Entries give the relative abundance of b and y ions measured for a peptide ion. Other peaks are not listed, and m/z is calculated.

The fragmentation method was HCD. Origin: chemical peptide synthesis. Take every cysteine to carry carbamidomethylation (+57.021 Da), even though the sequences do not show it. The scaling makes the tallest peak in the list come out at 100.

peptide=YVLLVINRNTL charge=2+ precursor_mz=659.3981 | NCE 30
132.102  2 <y(1)>
233.150  3 <y(2)>
263.139  100 <b(2)>
376.223  66 <b(3)>
489.307  24 <b(4)>
503.294  6 <y(4)>
588.376  8 <b(5)>
617.337  31 <y(5)>
730.421  81 <y(6)>
829.489  98 <y(7)>
942.573  59 <y(8)>
1055.657  60 <y(9)>
1085.647  2 <b(9)>
1154.726  3 <y(10)>

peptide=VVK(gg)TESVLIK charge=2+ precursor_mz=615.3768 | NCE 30
147.113  42 <y(1)>
199.144  28 <b(2)>
260.197  17 <y(2)>
373.281  12 <y(3)>
441.282  29 <b(3)>
516.308  98 <y(8)++>
542.330  3 <b(4)>
565.843  65 <y(9)++>
671.372  3 <b(5)>
688.424  19 <y(6)>
789.472  100 <y(7)>
857.473  6 <b(7)>
970.557  11 <b(8)>
1031.609  96 <y(8)>
1130.678  7 <y(9)>

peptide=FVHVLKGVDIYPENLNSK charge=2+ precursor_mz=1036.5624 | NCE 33
147.113  4 <y(1)>
234.145  9 <y(2)>
247.144  1 <b(2)>
348.188  16 <y(3)>
384.203  100 <b(3)>
461.272  8 <y(4)>
483.271  50 <b(4)>
575.315  12 <y(5)>
596.355  22 <b(5)>
704.357  2 <y(6)>
724.450  3 <b(6)>
749.409  2 <b(13)++>
781.472  6 <b(7)>
801.410  53 <y(7)>
806.430  1 <b(14)++>
880.540  6 <b(8)>
913.494  6 <y(16)++>
964.473  13 <y(8)>
995.567  5 <b(9)>
1077.557  8 <y(9)>
1108.651  6 <b(10)>
1192.584  6 <y(10)>
1271.715  13 <b(11)>
1291.653  2 <y(11)>
1348.674  15 <y(12)>
1476.769  9 <y(13)>
1497.810  2 <b(13)>
1589.853  10 <y(14)>
1611.853  1 <b(14)>
1688.922  3 <y(15)>

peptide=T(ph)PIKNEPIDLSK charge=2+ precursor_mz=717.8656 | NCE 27
147.113  10 <y(1)>
234.145  25 <y(2)>
279.074  1 <b(2)>
347.229  24 <y(3)>
392.158  3 <b(3)>
462.256  10 <y(4)>
522.290  27 <y(9)++>
544.755  1 <b(9)++>
578.832  21 <y(10)++>
627.359  100 <y(11)++>
672.393  21 <y(6)>
763.339  1 <b(6)>
801.435  7 <y(7)>
915.478  30 <y(8)>
973.475  2 <b(8)>
1043.573  48 <y(9)>
1088.502  2 <b(9)>
1156.657  6 <y(10)>
1201.586  1 <b(10)>
1253.710  6 <y(11)>